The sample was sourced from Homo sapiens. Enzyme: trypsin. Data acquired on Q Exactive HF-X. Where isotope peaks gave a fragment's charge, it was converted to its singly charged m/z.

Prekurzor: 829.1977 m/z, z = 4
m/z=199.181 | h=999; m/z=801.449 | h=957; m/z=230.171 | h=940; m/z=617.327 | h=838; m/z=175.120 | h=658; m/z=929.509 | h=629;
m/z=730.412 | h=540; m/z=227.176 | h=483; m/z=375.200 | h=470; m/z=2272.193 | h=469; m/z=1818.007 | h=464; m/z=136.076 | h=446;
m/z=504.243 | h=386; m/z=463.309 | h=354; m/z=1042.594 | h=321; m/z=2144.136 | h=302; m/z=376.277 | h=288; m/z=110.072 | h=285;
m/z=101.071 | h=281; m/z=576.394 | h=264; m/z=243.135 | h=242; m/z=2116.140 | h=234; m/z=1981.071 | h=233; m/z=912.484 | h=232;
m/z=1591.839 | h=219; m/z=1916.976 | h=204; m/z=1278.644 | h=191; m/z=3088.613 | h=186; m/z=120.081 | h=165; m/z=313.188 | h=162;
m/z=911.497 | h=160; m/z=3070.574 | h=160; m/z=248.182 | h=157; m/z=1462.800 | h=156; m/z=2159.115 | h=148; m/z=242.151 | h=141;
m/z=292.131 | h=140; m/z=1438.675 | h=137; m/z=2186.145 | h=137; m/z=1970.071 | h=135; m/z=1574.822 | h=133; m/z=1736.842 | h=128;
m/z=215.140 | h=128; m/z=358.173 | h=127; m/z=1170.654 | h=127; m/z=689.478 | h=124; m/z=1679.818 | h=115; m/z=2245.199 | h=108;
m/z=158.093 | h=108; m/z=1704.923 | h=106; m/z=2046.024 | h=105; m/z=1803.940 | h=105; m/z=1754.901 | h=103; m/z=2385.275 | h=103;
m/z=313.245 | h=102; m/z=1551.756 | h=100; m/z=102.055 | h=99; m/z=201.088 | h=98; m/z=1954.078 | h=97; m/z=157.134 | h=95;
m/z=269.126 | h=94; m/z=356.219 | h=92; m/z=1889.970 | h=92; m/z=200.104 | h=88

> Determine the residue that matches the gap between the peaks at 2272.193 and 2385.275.
The gap comes to 113.082. The residue that fits is leucine or isoleucine (L/I), residue mass 113.084.

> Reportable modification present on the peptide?
Yes, a TMT 6/10/11-plex tag on K6 and a TMT 6/10/11-plex tag on K11.

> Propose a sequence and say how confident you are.
ILENSK(tmt)SQTDK(tmt)DYYQLQAILEAER
Confidence: 0.99

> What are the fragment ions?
{"199.181": "a2+", "801.449": "y7+", "230.171": "intact tag", "617.327": "y5+", "175.120": "y1+", "929.509": "y8+", "730.412": "y6+", "227.176": "b2+", "375.200": "y3+", "2272.193": "b15+", "1818.007": "b12+", "136.076": "immonium Y", "504.243": "y4+", "1042.594": "y9+", "2144.136": "b14+", "101.071": "immonium Q", "243.135": "internal LE", "2116.140": "a14+", "1981.071": "b13+", "912.484": "y8-NH3+", "1591.839": "y23-H2O++", "313.188": "internal LQA", "911.497": "y8-H2O+", "3070.574": "y22-NH3+", "242.151": "internal QL", "292.131": "internal YQ", "215.140": "internal LE-CO", "358.173": "y3-NH3+", "1170.654": "y10+", "158.093": "y1-NH3+", "2385.275": "b16+", "102.055": "immonium E", "201.088": "internal EA", "356.219": "b3+", "200.104": "internal QA"}